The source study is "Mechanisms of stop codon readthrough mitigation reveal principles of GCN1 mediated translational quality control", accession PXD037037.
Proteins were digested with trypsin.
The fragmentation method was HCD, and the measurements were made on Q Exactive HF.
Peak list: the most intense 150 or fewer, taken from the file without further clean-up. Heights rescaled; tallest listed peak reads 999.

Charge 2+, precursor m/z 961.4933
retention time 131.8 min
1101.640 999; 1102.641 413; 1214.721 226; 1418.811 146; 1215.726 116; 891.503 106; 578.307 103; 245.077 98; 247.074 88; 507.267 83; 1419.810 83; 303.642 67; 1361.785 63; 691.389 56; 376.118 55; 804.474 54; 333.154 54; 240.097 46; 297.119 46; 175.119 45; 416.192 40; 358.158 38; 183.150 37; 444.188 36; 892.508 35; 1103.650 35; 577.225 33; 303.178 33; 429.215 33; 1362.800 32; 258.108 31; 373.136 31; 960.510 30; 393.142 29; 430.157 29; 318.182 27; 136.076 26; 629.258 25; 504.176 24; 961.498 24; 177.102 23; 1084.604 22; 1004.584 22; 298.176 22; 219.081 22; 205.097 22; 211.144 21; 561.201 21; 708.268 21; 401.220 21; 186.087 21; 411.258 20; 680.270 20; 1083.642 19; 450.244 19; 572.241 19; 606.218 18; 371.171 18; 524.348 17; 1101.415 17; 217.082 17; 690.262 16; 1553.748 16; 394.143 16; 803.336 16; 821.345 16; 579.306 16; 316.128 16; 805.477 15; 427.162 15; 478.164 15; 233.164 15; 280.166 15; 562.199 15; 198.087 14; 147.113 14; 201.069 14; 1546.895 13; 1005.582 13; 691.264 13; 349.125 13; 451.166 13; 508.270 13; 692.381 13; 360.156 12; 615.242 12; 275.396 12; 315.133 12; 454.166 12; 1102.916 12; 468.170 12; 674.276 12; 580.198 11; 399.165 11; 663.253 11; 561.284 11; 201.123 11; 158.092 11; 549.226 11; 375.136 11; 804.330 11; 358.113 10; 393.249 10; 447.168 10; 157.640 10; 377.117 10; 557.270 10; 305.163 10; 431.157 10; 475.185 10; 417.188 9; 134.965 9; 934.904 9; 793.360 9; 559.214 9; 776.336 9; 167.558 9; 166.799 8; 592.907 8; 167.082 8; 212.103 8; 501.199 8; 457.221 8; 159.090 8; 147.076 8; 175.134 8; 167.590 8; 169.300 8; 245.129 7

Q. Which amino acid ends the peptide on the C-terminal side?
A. Arginine, R.

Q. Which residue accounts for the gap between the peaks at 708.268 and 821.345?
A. Gap of 113.077 observed, consistent with residue mass 113.084 for leucine or isoleucine (L/I).

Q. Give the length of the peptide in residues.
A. 17 residues long.

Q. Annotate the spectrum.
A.
* 1101.640 = y10
* 1102.641 = y10+i
* 1214.721 = y11
* 1418.811 = y13
* 1215.726 = y11+i
* 891.503 = y8
* 578.307 = y5
* 245.077 = internal DE
* 247.074 = b2
* 507.267 = y4
* 1419.810 = y13+i
* 1361.785 = y12
* 691.389 = y6
* 376.118 = b3
* 804.474 = y7
* 333.154 = internal QGF
* 240.097 = internal EQ-H2O
* 175.119 = y1
* 183.150 = internal LP-CO
* 892.508 = y8+i
* 1103.650 = y10+2i
* 303.178 = y2
* 258.108 = internal EQ
* 373.136 = internal DEQ
* 430.157 = internal DEQG
* 318.182 = internal GFL
* 504.176 = b4
* 961.498 = p^2
* 177.102 = internal GF-CO
* 1084.604 = y10-NH3
* 1004.584 = y9
* 298.176 = internal PIS
* 219.081 = a2
* 205.097 = internal GF
* 211.144 = internal LP
* 561.201 = b5
* 708.268 = b6
* 186.087 = internal QG
* 411.258 = internal LPIS
* 680.270 = a6
* 1083.642 = y10-H2O
* 450.244 = y3
* 524.348 = internal PISLI
* 217.082 = internal DE-CO
* 690.262 = b6-H2O
* 803.336 = b7-H2O
* 821.345 = b7
* 579.306 = y5+i
* 805.477 = y7+i
* 280.166 = internal PIS-H2O
* 562.199 = b5+i
* 1546.895 = y14
* 1005.582 = y9+i
* 691.264 = b6-H2O+i
* 508.270 = y4+i
* 561.284 = y5-NH3
* 201.123 = internal IS
* 158.092 = y1-NH3
* 358.113 = b3-H2O
* 431.157 = internal DEQG+i
* 793.360 = a7

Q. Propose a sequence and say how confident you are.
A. MDEQGFLPISLIAGFQR
Certainty: very strong
Could also be: none found